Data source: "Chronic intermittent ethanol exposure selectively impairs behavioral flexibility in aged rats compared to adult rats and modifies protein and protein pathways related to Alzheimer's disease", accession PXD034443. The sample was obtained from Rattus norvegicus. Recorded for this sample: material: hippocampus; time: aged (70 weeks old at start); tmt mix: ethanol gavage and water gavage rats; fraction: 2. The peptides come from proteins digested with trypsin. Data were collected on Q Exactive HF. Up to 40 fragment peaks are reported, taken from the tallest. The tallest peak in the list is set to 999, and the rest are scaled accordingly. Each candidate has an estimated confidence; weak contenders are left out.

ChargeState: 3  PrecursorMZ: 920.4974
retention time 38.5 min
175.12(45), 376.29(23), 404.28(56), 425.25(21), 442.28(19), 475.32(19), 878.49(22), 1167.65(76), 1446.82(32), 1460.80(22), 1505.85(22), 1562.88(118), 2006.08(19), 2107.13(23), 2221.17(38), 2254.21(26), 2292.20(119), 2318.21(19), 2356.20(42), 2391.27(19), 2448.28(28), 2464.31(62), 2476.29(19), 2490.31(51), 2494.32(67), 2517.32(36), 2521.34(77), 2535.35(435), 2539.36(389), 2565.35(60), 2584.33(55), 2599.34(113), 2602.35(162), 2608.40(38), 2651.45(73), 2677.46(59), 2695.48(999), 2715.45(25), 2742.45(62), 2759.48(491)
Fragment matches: y1 +R 175.12, y4 +PAV 442.28, y13 1167.65, y16 +GPR[+28.0313] 1505.85, y24 2356.20, b1 +[+304.2071]-V 404.28, b2 +A 475.32, b6 878.49, b21 2318.21, y4-NH3 425.25, y21-CH4SO 2006.08, y22-CH4SO 2107.13, y23-CH4SO 2221.17, y24-CH4SO 2292.20, b21-CH4SO 2254.21, a1 376.29, prec 2759.48
Match: [+304.2071]-VANTSTQTM[+15.9949]GPR[+28.0313]PAAAATAATPAVR
Est. probability: 0.35
Precursor neutral mass: 2758.470 Da